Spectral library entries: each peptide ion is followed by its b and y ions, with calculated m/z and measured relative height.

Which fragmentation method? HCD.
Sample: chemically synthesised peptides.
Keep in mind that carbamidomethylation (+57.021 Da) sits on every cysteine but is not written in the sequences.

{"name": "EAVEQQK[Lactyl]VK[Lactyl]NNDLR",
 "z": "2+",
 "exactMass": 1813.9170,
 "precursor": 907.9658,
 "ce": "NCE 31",
 "peaks": {"175.119": [247, "y1"], "201.087": [551, "b2"], "288.203": [573, "y2"], "300.155": [208, "b3"], "403.230": [112, "y3"], "429.198": [149, "b4"], "443.219": [2, "b7^2"], "517.273": [174, "y4"], "557.257": [105, "b5"], "565.812": [25, "y8^2"], "629.841": [33, "y9^2"], "631.316": [585, "y5"], "693.870": [25, "y10^2"], "758.392": [19, "y11^2"], "807.926": [11, "y12^2"], "831.432": [1000, "y6"], "843.444": [63, "y13^2"], "885.431": [84, "b7"], "930.500": [770, "y7"], "984.500": [35, "b8"], "1130.616": [539, "y8"], "1184.616": [11, "b9"], "1258.675": [421, "y9"], "1298.659": [5, "b10"], "1386.734": [222, "y10"], "1515.776": [140, "y11"], "1527.729": [4, "b12"], "1614.845": [19, "y12"]}}

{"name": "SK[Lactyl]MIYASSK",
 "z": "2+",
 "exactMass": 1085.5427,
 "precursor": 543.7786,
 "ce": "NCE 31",
 "peaks": {"147.113": [107, "y1"], "234.145": [179, "y2"], "288.155": [838, "b2"], "321.177": [305, "y3"], "334.684": [1, "y6^2"], "392.214": [287, "y4"], "400.205": [3, "y7^2"], "419.196": [329, "b3"], "500.263": [86, "y8^2"], "532.280": [28, "b4"], "555.277": [475, "y5"], "668.361": [481, "y6"], "695.343": [5, "b5"], "766.380": [3, "b6"], "799.402": [1000, "y7"], "853.412": [3, "b7"], "940.444": [1, "b8"], "999.518": [19, "y8"]}}

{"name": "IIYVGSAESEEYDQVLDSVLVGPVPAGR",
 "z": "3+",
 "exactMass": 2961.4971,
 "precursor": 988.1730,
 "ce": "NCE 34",
 "peaks": {"175.119": [1000, "y1"], "227.175": [241, "b2"], "232.140": [64, "y2"], "390.239": [179, "b3"], "400.230": [198, "y4"], "596.352": [405, "y6"], "653.373": [873, "y7"], "704.398": [119, "b7"], "865.525": [337, "y9"], "920.472": [103, "b9"], "1049.515": [104, "b10"], "1166.653": [169, "y12"], "1378.805": [230, "y14"]}}

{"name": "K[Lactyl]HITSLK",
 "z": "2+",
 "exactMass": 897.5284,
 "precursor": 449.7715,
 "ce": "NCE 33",
 "peaks": {"147.113": [1000, "y1"], "260.197": [147, "y2"], "338.182": [199, "b2"], "347.229": [206, "y3"], "451.266": [836, "b3"], "552.314": [137, "b4"]}}

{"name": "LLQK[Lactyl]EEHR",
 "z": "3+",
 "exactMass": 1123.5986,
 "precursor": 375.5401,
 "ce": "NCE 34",
 "peaks": {"156.593": [29, "y2^2"], "175.119": [882, "y1"], "227.175": [64, "b2"], "312.178": [1000, "y2"], "385.693": [158, "y5^2"], "407.221": [26, "b6^2"], "441.220": [800, "y3"], "570.263": [831, "y4"], "770.379": [712, "y5"], "898.438": [97, "y6"]}}

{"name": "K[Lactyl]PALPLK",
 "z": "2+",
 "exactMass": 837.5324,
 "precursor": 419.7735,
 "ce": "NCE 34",
 "peaks": {"147.113": [664, "y1"], "260.197": [117, "y2"], "298.176": [122, "b2"], "319.715": [189, "y6^2"], "357.250": [1000, "y3"], "369.213": [308, "b3"], "470.334": [144, "y4"], "482.297": [377, "b4"], "541.371": [147, "y5"], "579.350": [42, "b5"], "638.424": [568, "y6"], "692.434": [32, "b6"]}}

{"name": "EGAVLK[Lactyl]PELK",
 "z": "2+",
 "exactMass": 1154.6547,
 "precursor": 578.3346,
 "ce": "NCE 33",
 "peaks": {"147.113": [206, "y1"], "187.071": [183, "b2"], "258.108": [276, "b3"], "260.197": [180, "y2"], "357.177": [40, "b4"], "400.250": [60, "y6^2"], "486.292": [1000, "y4"], "686.408": [547, "y5"], "799.492": [558, "y6"], "898.561": [175, "y7"], "969.598": [46, "y8"]}}

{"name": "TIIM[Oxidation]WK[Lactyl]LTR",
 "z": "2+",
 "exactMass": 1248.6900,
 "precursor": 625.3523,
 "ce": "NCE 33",
 "peaks": {"175.119": [254, "y1"], "215.139": [695, "b2"], "276.167": [156, "y2"], "328.223": [137, "b3"], "388.227": [17, "y5^2"], "389.251": [216, "y3"], "461.744": [74, "y6^2"], "475.258": [58, "b4"], "518.286": [82, "y7^2"], "589.367": [252, "y4"], "775.446": [1000, "y5"], "922.482": [571, "y6"], "1035.566": [526, "y7"], "1148.650": [27, "y8"]}}

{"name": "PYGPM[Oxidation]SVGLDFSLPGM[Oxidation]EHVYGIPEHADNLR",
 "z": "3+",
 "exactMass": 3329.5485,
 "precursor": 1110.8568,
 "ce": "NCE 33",
 "peaks": {"175.119": [259, "y1"], "261.123": [120, "b2"], "288.203": [34, "y2"], "318.145": [153, "b3"], "402.246": [305, "y3"], "476.236": [36, "y8^2"], "562.233": [64, "b5"], "588.310": [59, "y5"], "649.265": [44, "b6"], "725.369": [217, "y6"], "748.333": [80, "b7"], "898.923": [39, "y15^2"], "951.464": [1000, "y8"], "975.960": [228, "y17^2"], "1064.548": [83, "y9"], "1076.018": [57, "y19^2"], "1121.570": [304, "y10"], "1207.066": [51, "y21^2"], "1284.633": [528, "y11"], "1292.118": [87, "y23^2"], "1303.601": [69, "b24^2"], "1383.702": [137, "y12"], "1649.803": [46, "y14"]}}

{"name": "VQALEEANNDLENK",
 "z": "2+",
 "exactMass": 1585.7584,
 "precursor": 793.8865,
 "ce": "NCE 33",
 "peaks": {"147.113": [130, "y1"], "228.134": [1000, "b2"], "261.156": [52, "y2"], "299.171": [778, "b3"], "390.198": [32, "y3"], "412.255": [42, "b4"], "503.282": [49, "y4"], "917.432": [55, "y8"], "1046.475": [51, "y9"], "1175.517": [36, "y10"]}}

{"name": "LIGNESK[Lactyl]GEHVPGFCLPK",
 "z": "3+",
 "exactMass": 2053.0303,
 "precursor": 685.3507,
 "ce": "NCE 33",
 "peaks": {"147.113": [190, "y1"], "227.175": [374, "b2"], "244.166": [1000, "y2"], "284.197": [94, "b3"], "357.250": [123, "y3"], "398.240": [23, "b4"], "527.282": [21, "b5"], "667.341": [38, "b12^2"], "721.370": [383, "y6"], "914.438": [52, "y16^2"], "1137.553": [40, "b10"], "1240.614": [53, "y11"]}}

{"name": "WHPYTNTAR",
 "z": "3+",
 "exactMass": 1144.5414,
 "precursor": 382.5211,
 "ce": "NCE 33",
 "peaks": {"175.119": [1000, "y1"], "246.156": [466, "y2"], "324.146": [935, "b2"], "347.204": [460, "y3"], "421.198": [118, "b3"], "461.247": [375, "y4"], "725.358": [96, "y6"], "822.410": [60, "y7"]}}

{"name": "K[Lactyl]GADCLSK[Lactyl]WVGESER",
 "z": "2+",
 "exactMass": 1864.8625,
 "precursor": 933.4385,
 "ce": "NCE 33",
 "peaks": {"175.119": [986, "y1"], "258.145": [469, "b2"], "304.162": [119, "y2"], "329.182": [538, "b3"], "391.194": [294, "y3"], "444.209": [432, "b4"], "577.258": [1000, "y5"], "676.326": [562, "y6"], "862.405": [823, "y7"], "1062.521": [554, "y8"], "1149.553": [830, "y9"], "1262.638": [297, "y10"], "1665.754": [119, "y14"]}}